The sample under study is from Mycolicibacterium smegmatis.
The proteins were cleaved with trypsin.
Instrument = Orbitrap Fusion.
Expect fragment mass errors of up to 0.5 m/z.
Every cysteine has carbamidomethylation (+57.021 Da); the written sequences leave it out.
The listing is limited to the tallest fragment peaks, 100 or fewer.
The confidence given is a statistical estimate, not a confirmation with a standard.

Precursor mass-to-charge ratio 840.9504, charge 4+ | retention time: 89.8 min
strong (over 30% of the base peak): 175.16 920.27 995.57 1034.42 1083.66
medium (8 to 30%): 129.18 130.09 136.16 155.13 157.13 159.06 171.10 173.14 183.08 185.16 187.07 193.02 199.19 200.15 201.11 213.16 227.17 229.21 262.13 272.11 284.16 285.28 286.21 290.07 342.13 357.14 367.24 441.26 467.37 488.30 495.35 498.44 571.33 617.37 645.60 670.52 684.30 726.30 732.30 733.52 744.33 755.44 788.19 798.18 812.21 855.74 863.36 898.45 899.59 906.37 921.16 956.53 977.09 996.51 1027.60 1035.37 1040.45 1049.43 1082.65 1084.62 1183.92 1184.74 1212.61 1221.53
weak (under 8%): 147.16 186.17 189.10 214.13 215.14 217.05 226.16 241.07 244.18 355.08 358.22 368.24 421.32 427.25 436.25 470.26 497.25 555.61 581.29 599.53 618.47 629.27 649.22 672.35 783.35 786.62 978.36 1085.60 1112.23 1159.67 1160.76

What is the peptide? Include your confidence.
IGAPRPYAESRPLTISELDLADPGPDELLVR
Confidence: very strong, 99%
Alternative assignments: nothing close

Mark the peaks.
1034.42 b19++
995.57 y9
1083.66 y30+++
920.27 b17++
175.16 y1
1183.92 b22++
996.51 y9 M+1
498.44 y9++
898.45 y8
171.10 b2
855.74 b16++
157.13 y1-H2O
136.16 Y immonium
812.21 b15++
495.35 b5
744.33 y6
755.44 b7
629.27 y5
421.32 y7++